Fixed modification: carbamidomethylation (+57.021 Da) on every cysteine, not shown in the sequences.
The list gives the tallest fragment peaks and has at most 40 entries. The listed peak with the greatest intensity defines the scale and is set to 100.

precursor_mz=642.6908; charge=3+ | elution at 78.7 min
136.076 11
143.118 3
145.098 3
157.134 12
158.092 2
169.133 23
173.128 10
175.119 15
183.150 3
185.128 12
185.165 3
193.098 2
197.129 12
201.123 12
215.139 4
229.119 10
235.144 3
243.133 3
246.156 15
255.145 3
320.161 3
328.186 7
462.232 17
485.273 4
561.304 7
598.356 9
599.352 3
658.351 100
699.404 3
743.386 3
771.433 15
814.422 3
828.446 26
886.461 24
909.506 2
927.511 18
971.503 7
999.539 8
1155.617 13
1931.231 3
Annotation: 175.12 (y1), 246.16 (y2), 462.23 (y4), 561.30 (y5), 658.35 (y6), 771.43 (y7), 886.46 (y8), 999.54 (y9), 185.13 (b2), 485.27 (b5), 598.36 (b6), 699.40 (b7), 828.45 (b8), 927.51 (b9), 1155.62 (b11), 158.09 (y1-17), 909.51 (b9-18), 157.13 (a2), 169.13 (internal PV-28), 197.13 (internal PV), 201.12 (internal DI-28), 215.14 (internal IT), 229.12 (internal DI), 328.19 (internal VLD)
Match: LAGKDITEVLDLPVSEAR, probability 0.99
Error: +1.9 ppm
Bond coverage: 13 of 17
Observed mass: 1925.051 Da

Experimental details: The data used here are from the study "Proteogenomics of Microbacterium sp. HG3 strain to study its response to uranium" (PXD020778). The biological material was derived from Microbacterium sp. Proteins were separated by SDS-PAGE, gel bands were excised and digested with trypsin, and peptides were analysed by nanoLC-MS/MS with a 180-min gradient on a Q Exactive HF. Experimental condition: strain: HG3. Proteins were proteolysed with trypsin. The instrument used was Q Exactive HF.